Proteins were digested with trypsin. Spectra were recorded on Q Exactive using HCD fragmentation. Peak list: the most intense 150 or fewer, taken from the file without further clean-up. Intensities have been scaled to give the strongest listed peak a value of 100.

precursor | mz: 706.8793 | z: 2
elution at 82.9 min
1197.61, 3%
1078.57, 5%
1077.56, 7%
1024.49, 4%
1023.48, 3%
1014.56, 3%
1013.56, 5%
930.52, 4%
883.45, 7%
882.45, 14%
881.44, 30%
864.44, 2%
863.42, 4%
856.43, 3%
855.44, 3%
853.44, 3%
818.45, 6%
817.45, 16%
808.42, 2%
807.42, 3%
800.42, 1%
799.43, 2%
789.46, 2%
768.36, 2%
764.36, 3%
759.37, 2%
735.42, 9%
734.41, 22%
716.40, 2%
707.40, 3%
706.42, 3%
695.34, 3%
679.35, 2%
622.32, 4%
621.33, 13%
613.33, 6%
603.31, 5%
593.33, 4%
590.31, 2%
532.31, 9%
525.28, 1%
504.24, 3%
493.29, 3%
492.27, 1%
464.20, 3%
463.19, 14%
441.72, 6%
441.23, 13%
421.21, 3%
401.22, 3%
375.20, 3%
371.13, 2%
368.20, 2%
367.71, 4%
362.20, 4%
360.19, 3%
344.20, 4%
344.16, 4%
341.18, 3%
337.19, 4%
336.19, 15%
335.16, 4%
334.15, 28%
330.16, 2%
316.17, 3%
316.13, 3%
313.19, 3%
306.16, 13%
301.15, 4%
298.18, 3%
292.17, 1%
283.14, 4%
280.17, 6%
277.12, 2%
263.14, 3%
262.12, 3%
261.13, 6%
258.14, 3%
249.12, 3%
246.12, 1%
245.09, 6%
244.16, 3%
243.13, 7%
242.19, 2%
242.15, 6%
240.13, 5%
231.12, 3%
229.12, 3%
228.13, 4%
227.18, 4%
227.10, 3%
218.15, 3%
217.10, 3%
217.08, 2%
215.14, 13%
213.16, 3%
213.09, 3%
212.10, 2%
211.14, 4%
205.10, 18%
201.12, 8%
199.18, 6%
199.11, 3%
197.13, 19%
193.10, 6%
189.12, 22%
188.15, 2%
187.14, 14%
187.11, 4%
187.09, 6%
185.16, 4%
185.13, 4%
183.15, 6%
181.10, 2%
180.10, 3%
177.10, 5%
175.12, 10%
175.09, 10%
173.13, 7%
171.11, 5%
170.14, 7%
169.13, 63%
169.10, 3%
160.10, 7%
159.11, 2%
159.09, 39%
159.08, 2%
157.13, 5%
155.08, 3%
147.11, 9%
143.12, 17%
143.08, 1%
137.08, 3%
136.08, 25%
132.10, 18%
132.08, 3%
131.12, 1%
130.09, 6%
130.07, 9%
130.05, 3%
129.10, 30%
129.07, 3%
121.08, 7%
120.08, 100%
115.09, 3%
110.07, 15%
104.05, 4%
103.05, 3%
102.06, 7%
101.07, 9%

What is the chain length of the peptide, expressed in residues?
12 residues.

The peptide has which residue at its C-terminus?
Leucine or isoleucine, written L/I.

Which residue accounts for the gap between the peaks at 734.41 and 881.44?
Peak-to-peak difference 147.03; matches methionine (M) with oxidation, residue mass 147.04.

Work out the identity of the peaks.
y1+ (132.10), y2+ (189.12), y3+ (336.19), y5+ (532.31), y6+ (679.35), b2+ (292.17), b3+ (421.21), b5+ (621.33), b6+ (734.41), b6++ (367.71), b7+ (881.44), b7++ (441.23), b9+ (1077.56), y2-H2O+ (171.11), b4-H2O+ (504.24), b5-H2O+ (603.31), b6-H2O+ (716.40), b7-CH4SO+ (817.45), b7-H2O+ (863.42), b9-CH4SO+ (1013.56), a5+ (593.33), int. ETV (330.16), int. M(ox)PV (344.16), int. PVF (344.20), int. VIM(ox) (360.19), int. PVFG (401.22), immonium E (102.06), immonium M (104.05), immonium F (120.08), immonium Y (136.08), immonium F 13C (121.08), immonium Y 13C (137.08), y3+ 13C (337.19), b6++ 13C (368.20), b5+ 13C (622.32), b7-CH4SO+ 13C (818.45), b7+ 13C (882.45), b7+ 13C2 (883.45), b9+ 13C (1078.57)

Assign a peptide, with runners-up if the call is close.
1) KYETVIM(ox)PVFGI (confidence 98%)

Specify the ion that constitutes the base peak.
The signal at m/z 120.08 corresponds to immonium F, namely the immonium ion of phenylalanine.

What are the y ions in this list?
y1, y2, y3, y5 and y6.

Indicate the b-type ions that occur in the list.
b2, b3, b5, b6, b7 and b9.